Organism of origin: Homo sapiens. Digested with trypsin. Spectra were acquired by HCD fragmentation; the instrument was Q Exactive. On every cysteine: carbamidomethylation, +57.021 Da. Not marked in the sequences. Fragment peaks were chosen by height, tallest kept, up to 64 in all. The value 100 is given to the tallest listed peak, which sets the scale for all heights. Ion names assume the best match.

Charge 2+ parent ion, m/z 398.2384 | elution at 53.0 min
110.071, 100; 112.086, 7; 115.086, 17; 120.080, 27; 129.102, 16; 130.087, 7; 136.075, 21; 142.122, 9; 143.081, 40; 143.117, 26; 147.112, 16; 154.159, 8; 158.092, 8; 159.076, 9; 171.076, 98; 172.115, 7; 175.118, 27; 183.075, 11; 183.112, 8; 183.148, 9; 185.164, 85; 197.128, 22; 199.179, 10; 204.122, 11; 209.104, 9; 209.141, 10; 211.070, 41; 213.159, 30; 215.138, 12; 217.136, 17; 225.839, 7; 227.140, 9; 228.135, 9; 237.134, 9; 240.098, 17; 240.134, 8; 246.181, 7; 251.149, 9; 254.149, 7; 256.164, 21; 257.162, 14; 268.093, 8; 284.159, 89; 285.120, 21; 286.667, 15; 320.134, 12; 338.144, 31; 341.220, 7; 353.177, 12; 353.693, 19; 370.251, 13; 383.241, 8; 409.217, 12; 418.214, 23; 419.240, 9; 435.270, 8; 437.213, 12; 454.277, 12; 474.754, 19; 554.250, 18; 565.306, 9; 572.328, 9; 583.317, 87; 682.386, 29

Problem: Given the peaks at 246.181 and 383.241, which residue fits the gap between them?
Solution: Subtraction gives 137.060, which matches the residue mass of histidine (H) (137.059).

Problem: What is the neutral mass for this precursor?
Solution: Applying (m/z − 1.00728) × 2 yields 794.462 Da.

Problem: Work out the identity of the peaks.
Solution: 110.07 -> imm(H), 583.32 -> y5, 185.16 -> a2, 338.14 -> EAH internal, 213.16 -> b2, 682.39 -> y6, 129.10 -> y1-H2O, 147.11 -> y1, 454.28 -> y4, 437.21 -> VEAH internal, 320.13 -> EAH-H2O internal, 565.31 -> y5-H2O, 383.24 -> y3, 246.18 -> y2, 130.09 -> y1-NH3

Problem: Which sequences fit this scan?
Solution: LVEAHVK
ID confidence: confident, 99%
Lower-ranked matches: nothing close